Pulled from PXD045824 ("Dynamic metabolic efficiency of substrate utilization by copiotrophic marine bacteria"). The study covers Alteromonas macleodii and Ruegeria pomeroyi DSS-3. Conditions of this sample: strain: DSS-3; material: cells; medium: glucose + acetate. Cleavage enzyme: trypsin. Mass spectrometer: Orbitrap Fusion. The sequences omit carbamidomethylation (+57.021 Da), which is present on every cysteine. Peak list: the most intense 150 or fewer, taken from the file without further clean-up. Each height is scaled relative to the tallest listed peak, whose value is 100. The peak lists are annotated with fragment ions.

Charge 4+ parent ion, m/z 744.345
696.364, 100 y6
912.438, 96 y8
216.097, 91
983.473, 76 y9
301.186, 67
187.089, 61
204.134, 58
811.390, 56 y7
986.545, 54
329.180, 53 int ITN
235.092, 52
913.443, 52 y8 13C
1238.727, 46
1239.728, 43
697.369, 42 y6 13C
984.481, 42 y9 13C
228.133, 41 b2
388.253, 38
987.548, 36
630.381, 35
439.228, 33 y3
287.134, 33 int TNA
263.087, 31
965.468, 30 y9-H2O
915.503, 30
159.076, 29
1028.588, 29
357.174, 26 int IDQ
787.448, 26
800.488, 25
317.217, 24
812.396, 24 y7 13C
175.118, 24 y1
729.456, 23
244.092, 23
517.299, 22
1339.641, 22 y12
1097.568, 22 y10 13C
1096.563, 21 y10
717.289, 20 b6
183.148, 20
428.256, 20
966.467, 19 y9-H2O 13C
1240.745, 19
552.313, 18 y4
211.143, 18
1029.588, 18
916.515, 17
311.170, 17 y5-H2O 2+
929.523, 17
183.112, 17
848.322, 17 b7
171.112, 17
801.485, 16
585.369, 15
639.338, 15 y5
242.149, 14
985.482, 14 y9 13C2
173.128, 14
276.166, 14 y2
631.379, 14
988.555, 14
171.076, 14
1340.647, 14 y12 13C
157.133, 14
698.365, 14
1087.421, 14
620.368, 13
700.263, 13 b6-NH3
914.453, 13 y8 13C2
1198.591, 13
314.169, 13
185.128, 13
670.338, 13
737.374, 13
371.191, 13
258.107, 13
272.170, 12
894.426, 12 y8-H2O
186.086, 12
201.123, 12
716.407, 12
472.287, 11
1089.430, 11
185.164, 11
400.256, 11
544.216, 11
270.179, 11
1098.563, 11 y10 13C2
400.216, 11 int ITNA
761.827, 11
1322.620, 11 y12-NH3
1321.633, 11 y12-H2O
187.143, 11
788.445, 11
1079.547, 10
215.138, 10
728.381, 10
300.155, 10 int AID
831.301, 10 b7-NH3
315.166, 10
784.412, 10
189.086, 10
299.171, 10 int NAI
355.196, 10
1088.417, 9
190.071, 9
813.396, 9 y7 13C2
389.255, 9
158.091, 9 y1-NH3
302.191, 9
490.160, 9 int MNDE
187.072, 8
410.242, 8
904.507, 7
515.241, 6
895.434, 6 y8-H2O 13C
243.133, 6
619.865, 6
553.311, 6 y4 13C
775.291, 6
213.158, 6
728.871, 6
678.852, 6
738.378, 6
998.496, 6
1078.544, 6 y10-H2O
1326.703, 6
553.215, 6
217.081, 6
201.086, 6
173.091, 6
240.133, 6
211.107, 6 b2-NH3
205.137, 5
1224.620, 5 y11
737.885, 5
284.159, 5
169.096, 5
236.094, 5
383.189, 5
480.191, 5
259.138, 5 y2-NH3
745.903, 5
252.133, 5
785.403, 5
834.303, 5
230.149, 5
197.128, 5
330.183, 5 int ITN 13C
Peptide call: LNMNDEMSTSITNAIDQLATDGSLYTR - fairly confident
Explained intensity: 40%
Protein's organism: Ruegeria pomeroyi
Precursor neutral mass: 2973.351 Da
Residues whose order the peaks leave open: L1-N2, M3-E6, S8-I15
Probably mixed in: MMVDTQVRPSDVTKFPIIQAMLTVPR/4 at m/z 744.15, with b2 263.087, y2 272.170, y4 472.287, y5 585.369, y6 716.407, y7 787.448, y8 915.503, y9 1028.588, y11 1238.727